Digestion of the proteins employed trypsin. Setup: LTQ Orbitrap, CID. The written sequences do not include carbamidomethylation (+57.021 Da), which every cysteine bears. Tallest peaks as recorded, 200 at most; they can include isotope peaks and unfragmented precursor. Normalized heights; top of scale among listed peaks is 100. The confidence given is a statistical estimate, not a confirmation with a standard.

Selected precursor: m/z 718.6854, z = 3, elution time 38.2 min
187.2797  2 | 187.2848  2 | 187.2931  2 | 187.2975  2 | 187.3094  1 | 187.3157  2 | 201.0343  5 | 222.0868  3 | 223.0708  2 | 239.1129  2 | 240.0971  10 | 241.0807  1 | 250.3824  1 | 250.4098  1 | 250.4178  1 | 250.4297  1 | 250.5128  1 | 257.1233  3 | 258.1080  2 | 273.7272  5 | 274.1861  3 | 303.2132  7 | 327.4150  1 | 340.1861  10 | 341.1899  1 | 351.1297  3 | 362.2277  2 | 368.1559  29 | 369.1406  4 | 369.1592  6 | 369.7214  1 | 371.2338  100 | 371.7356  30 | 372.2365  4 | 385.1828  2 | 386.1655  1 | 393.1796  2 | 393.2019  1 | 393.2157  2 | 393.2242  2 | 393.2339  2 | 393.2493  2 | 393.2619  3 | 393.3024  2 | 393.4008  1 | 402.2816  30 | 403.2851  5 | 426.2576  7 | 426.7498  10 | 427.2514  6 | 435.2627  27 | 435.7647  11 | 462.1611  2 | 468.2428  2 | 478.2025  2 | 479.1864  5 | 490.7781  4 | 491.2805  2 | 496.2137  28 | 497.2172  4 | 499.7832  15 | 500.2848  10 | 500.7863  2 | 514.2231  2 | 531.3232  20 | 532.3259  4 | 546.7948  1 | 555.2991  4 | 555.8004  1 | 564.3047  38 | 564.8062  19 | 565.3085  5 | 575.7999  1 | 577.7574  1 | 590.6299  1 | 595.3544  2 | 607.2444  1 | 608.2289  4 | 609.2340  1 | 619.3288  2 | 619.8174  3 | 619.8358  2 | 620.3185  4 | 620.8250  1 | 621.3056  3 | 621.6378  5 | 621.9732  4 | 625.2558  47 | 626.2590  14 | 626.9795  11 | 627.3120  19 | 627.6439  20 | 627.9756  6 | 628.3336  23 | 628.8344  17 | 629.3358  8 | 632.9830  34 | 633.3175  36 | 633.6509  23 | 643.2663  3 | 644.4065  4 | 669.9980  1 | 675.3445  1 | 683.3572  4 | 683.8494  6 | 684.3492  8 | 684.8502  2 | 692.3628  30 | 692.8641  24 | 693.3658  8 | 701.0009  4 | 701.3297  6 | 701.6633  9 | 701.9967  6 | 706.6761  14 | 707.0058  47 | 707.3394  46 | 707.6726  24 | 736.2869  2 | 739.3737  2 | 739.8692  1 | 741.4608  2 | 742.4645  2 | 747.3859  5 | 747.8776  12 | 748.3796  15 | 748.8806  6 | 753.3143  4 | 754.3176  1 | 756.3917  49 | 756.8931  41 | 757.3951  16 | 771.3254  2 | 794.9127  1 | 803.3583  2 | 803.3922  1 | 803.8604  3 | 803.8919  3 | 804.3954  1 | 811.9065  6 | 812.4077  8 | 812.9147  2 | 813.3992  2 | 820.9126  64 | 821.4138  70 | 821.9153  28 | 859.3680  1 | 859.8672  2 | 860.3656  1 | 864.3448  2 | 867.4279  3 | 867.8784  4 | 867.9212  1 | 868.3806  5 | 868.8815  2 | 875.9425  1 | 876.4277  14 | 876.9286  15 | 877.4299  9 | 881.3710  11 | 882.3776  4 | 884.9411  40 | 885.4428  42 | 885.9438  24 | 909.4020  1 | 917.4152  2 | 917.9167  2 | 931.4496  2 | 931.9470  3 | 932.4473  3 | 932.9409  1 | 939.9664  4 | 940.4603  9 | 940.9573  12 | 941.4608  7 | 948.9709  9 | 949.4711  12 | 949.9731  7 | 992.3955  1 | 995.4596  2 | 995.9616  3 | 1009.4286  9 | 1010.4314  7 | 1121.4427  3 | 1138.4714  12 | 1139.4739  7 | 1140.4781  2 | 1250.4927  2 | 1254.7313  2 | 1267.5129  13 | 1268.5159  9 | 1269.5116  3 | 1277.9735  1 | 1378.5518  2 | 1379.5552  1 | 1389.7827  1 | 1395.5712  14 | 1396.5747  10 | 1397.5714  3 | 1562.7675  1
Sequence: EQQQEQQQEEQPLEVRK [near certain, 99%]
PTMs: none | Elemental formula: C88H144N28O35 | Precursor error: -0.2 ppm | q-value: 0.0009
Ions assigned: 303.2132 (y2) | 402.2816 (y3) | 531.3232 (y4) | 644.4065 (y5) | 741.4608 (y6) | 371.2338 (y6^2) | 435.2627 (y7^2) | 499.7832 (y8^2) | 564.3047 (y9^2) | 628.3336 (y10^2) | 692.3628 (y11^2) | 756.3917 (y12^2) | 820.9126 (y13^2) | 884.9411 (y14^2) | 948.9709 (y15^2) | 632.9830 (y15^3) | 258.1080 (b2) | 386.1655 (b3) | 514.2231 (b4) | 643.2663 (b5) | 771.3254 (b6) | 362.2277 (y6-18^2) | 426.2576 (y7-18^2) | 426.7498 (y7-17^2) | 490.7781 (y8-18^2) | 555.2991 (y9-18^2) | 619.3288 (y10-18^2) | 619.8174 (y10-17^2) | 683.3572 (y11-18^2) | 683.8494 (y11-17^2) | 747.3859 (y12-18^2) | 747.8776 (y12-17^2) | 811.9065 (y13-18^2) | 812.4077 (y13-17^2) | 875.9425 (y14-18^2) | 876.4277 (y14-17^2) | 939.9664 (y15-18^2) | 940.4603 (y15-17^2) | 240.0971 (b2-18) | 241.0807 (b2-17) | 368.1559 (b3-18) | 369.1406 (b3-17) | 496.2137 (b4-18) | 625.2558 (b5-18) | 753.3143 (b6-18) | 881.3710 (b7-18) | 1009.4286 (b8-18) | 1138.4714 (b9-18) | 1267.5129 (b10-18) | 1395.5712 (b11-18) | 995.4596 (b16-18^2) | 995.9616 (b16-17^2) | 257.1233 (internal QQ) | 340.1861 (internal PLE) | 385.1828 (internal QQQ) | 468.2428 (internal EQPL) | 595.3544 (internal PLEVR) | 341.1899 (internal PLE 13C) | 369.1592 (b3-18 13C) | 371.7356 (y6^2 13C) | 372.2365 (y6^2 13C2) | 403.2851 (y3 13C) | 427.2514 (y7-17^2 13C) | 435.7647 (y7^2 13C) | 491.2805 (y8-18^2 13C) | 497.2172 (b4-18 13C) | 500.2848 (y8^2 13C) | 500.7863 (y8^2 13C2) | 532.3259 (y4 13C) | 555.8004 (y9-18^2 13C) | 564.8062 (y9^2 13C) | 565.3085 (y9^2 13C2) | 619.8358 (y10-18^2 13C) | 620.3185 (y10-17^2 13C) | 620.8250 (y10-17^2 13C2) | 626.2590 (b5-18 13C) | 628.8344 (y10^2 13C) | 629.3358 (y10^2 13C2) | 633.3175 (y15^3 13C) | 633.6509 (y15^3 13C2) | 684.3492 (y11-17^2 13C) | 684.8502 (y11-17^2 13C2) | 692.8641 (y11^2 13C) | 693.3658 (y11^2 13C2) | 742.4645 (y6 13C) | 748.3796 (y12-17^2 13C) | 748.8806 (y12-17^2 13C2) | 754.3176 (b6-18 13C) | 756.8931 (y12^2 13C) | 757.3951 (y12^2 13C2) | 812.9147 (y13-17^2 13C) | 821.4138 (y13^2 13C) | 821.9153 (y13^2 13C2) | 876.9286 (y14-17^2 13C) | 877.4299 (y14-17^2 13C2) | 882.3776 (b7-18 13C) | 885.4428 (y14^2 13C) | 885.9438 (y14^2 13C2) | 940.9573 (y15-17^2 13C) | 941.4608 (y15-17^2 13C2) | 949.4711 (y15^2 13C) | 949.9731 (y15^2 13C2) | 1010.4314 (b8-18 13C) | 1139.4739 (b9-18 13C) | 1140.4781 (b9-18 13C2) | 1268.5159 (b10-18 13C) | 1269.5116 (b10-18 13C2) | 1396.5747 (b11-18 13C) | 1397.5714 (b11-18 13C2)